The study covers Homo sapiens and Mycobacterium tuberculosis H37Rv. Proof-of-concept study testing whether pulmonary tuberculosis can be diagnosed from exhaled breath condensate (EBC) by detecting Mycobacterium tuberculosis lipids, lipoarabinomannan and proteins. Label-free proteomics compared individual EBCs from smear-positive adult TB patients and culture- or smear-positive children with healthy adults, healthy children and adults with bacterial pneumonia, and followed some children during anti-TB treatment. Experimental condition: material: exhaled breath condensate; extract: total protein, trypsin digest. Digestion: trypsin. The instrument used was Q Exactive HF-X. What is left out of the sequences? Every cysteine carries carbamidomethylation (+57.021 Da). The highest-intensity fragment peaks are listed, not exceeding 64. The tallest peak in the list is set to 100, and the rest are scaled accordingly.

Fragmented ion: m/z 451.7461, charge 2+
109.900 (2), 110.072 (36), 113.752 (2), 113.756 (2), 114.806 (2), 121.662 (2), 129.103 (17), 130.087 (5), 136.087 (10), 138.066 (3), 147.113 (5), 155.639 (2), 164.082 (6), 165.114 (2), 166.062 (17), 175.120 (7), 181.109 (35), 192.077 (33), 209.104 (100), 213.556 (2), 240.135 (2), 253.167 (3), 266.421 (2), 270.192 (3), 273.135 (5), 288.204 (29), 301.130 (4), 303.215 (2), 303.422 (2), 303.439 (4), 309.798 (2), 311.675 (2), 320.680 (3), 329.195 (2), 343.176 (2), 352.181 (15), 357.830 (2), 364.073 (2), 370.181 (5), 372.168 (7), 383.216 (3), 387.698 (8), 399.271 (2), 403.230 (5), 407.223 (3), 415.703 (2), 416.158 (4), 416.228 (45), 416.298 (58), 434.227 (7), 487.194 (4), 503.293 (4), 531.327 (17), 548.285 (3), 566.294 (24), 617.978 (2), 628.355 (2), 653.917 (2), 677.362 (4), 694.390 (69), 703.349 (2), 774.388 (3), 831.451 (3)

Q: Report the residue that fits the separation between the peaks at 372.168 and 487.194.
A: The spacing of 115.026 matches aspartate (D), whose residue mass is 115.027.

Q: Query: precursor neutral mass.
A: 901.478 Da = 2 × (m/z − 1.00728).

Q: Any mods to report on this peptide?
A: No, there is none to report.

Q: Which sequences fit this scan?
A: HAYDKLR
Est. probability: 99%

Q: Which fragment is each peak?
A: 209.104 b2+ | 694.390 y5+ | 416.298 y3+ | 110.072 imm. H | 181.109 a2+ | 288.204 y2+ | 531.327 y4+ | 372.168 b3+ | 175.120 y1+ | 487.194 b4+ | 677.362 y5-NH3+ | 270.192 y2-H2O+ | 383.216 y6++ | 399.271 y3-NH3+

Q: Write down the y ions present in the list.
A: y1, y2, y3, y4, y5 and y6.

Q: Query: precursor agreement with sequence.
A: Error +0.7 ppm vs. calculated m/z 451.7458.

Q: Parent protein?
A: Intraflagellar transport protein 122 homolog (IFT122, Q9HBG6, Homo sapiens), residues 1017 to 1023.

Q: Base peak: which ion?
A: m/z 209.104 represents b2+, namely the first 2 residues (HA), charge 1+.